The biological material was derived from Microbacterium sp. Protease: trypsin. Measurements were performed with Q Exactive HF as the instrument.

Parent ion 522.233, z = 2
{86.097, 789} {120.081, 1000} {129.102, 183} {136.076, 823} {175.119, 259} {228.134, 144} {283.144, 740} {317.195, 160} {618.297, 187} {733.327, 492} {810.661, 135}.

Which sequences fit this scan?
FYDWDAAR
Chance of being right: 99%
Not ruled out: -

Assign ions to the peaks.
120.081 F immonium; 136.076 Y immonium; 175.119 y1; 283.144 a2; 317.195 y3; 618.297 y5; 733.327 y6

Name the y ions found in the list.
y1, y3, y5 and y6.

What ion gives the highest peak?
The peak at m/z 120.081 comes from F immonium, that is, the immonium ion of phenylalanine.

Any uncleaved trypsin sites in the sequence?
The peptide contains none.

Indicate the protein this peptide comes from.
Low specificity L-threonine aldolase (PWF71_14055, A0AAJ5VA00, Microbacterium maritypicum), residues 319 to 326 (other genes whose proteins hold it: 1).